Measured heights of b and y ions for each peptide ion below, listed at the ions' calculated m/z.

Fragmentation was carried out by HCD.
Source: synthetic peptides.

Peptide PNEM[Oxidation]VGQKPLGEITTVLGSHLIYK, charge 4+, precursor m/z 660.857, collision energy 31
147.113 34 y1
212.103 20 b2
254.150 5 y6(3+)
310.176 26 y2
341.146 13 b3
409.232 19 y7(2+)
423.260 6 y3
465.774 36 y8(2+)
488.181 15 b4
499.242 5 b9(2+)
515.308 13 y9(2+)
536.344 9 y4
555.784 8 b10(2+)
581.001 16 y16(3+)
587.249 28 b5
616.356 9 y11(2+)
648.816 30 b12(2+)
673.403 12 y5
702.361 17 b20(3+)
705.358 16 b13(2+)
740.056 10 b21(3+)
755.882 10 b14(2+)
760.435 14 y6
765.930 11 y14(2+)
772.329 13 b7
777.751 9 b22(3+)
806.406 20 b15(2+)
817.457 100 y7
848.456 13 y23(3+)
870.998 36 y16(2+)
900.424 10 b8
930.541 60 y8
1029.609 18 y9
1130.657 12 y10

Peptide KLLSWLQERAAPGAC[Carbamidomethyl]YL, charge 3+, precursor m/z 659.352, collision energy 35
132.102 75 y1
242.186 24 b2
295.165 91 y2
355.270 31 b3
442.302 10 b4
455.196 8 y3
577.838 10 b9(2+)
613.356 15 b10(2+)
628.382 17 b5
648.875 79 b11(2+)
680.307 17 y6
697.401 7 b12(2+)
725.912 94 b13(2+)
741.466 12 b6
761.430 100 b14(2+)
841.446 56 b15(2+)
922.977 5 b16(2+)
1225.705 5 b10
1296.742 29 b11

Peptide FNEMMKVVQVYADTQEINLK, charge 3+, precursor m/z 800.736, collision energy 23
147.113 13 y1
260.197 11 y2
262.119 26 b2
374.240 30 y3
391.161 18 b3
423.240 8 y7(2+)
480.753 3 y8(2+)
487.324 16 y4
490.241 2 b8(2+)
516.272 9 y9(2+)
522.202 8 b4
554.270 49 b9(2+)
597.804 45 y10(2+)
603.804 58 b10(2+)
616.366 23 y5
647.338 14 y11(2+)
653.242 11 b5
685.336 27 b11(2+)
711.367 13 y12(2+)
720.854 19 b12(2+)
744.425 30 y6
778.368 13 b13(2+)
781.337 3 b6
828.892 17 b14(2+)
845.473 29 y7
874.483 11 y15(2+)
880.406 16 b7
940.003 12 y16(2+)
957.442 12 b16(2+)
960.500 94 y8
979.474 25 b8
1005.524 19 y17(2+)
1013.984 6 b17(2+)
1031.537 100 y9
1070.045 32 y18(2+)
1107.533 30 b9
1127.066 7 y19(2+)
1127.548 18 b19(2+)
1194.600 67 y10
1206.601 44 b10
1293.668 16 y11
1369.664 4 b11
1421.727 2 y12

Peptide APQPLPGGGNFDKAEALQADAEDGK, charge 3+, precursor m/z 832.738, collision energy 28
147.113 8 y1
169.097 14 b2
204.134 12 y2
297.156 22 b3
319.161 8 y3
448.204 6 y4
507.293 20 b5
519.241 13 y5
634.268 9 y6
673.333 6 y13(2+)
705.305 14 y7
740.365 8 b15(2+)
775.884 6 b16(2+)
832.426 100 b17(2+)
946.448 7 y9
995.461 89 y20(2+)
1017.485 8 y10
1100.529 76 y22(2+)
1146.527 8 y11
1217.564 7 y12

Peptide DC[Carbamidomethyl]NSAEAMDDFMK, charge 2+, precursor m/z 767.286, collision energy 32
147.113 20 y1
276.065 100 b2
278.153 29 y2
390.108 20 b3
425.222 37 y3
477.140 22 b4
540.249 38 y4
548.177 4 b5
655.276 40 y5
677.220 3 b6
748.257 2 b7
786.316 44 y6
857.353 83 y7
986.396 67 y8
1057.433 51 y9
1144.465 38 y10
1258.508 36 y11

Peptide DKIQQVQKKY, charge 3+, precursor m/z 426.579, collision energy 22
182.081 17 y1
244.129 13 b2
307.169 7 b5(2+)
310.176 5 y2
333.203 5 y5(2+)
356.703 3 b6(2+)
357.213 6 b3
397.232 4 y6(2+)
438.271 6 y3
461.261 17 y7(2+)
485.272 6 b4
517.803 100 y8(2+)
548.827 22 b9(2+)
566.330 17 y4
581.851 3 y9(2+)
613.330 11 b5
665.398 7 y5
712.399 2 b6
793.457 3 y6